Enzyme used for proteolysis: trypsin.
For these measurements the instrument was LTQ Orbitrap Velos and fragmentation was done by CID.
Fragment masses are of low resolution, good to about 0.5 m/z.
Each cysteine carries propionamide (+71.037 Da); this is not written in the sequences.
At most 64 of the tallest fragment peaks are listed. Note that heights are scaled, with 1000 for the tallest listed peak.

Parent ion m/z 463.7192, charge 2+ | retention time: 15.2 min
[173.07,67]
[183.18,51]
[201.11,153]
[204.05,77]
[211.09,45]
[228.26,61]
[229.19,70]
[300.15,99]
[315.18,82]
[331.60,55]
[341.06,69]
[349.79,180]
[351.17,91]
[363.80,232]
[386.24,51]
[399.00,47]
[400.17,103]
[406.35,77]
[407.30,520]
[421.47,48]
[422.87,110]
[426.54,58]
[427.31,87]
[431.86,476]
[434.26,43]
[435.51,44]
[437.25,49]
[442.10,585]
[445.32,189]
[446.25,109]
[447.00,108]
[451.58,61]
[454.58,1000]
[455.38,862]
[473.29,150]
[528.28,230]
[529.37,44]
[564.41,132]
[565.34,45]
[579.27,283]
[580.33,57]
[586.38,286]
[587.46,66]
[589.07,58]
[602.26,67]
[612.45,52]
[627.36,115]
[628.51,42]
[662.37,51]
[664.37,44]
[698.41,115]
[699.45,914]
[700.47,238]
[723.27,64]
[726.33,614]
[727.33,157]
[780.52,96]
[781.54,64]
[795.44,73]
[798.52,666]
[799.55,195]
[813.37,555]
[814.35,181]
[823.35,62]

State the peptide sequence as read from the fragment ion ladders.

The precursor, m/z 463.7192 with charge state 2+, has neutral mass 925.424 Da.

y series, C-terminal end first, starting from the mass of water plus a proton (19.018):
y2 204.05: +185.03 = a gap that may be A + N, or G + K/Q (this step gives no order)
y3 351.17: +147.12 = a mass that would fit F, or M(+15.99)
y5 579.27: +228.10 = a gap that may be D + L/I, or E + V, or M + P, or N + N (this step gives no order)
y6 726.33: +147.06 = a mass that would fit F, or M(+15.99)
y7 813.37: +87.04 = S
Spacing between the final y ion and MH+: 113.06 = L/I

Start at 1.007 (a proton) and follow the b series from the N-terminus:
b2 201.11: +200.10 = a gap that may be A + E, or L/I + S, or T + V (this step gives no order)
b? 723.27: +522.16 = a stretch of undetermined residues
b? 780.52: +57.25 = G
Taking water and the last b ion from MH+ leaves 127.90 = K/Q

Sequence with mass gaps: LS(147.06 Da)(228.10 Da)(147.12 Da)G(K/Q). I and L are not distinguished.

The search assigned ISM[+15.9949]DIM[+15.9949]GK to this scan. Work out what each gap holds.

The gap of 147.06 is M[+15.9949], calculated 147.035.
The gap of 228.10 is DI, calculated 228.111.
The gap of 147.12 is M[+15.9949], calculated 147.035.
The peptide's calculated mass is 925.425 Da.

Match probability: 0.99
Annotated peaks: prec-H2O 2+ = 454.58, y6 = 726.33, y7 = 813.37, y7 2+ = 407.30, y5 = 579.27, y6 2+ = 363.80, b4-H2O = 445.32, y7 iso1 = 814.35, y6 iso1 = 727.33, b2 = 201.11, b7 = 780.52, y3 = 351.17, y2 = 204.05, y7-H2O = 795.44, a2 = 173.07, b6 = 723.27, y5 iso1 = 580.33, b2-H2O = 183.18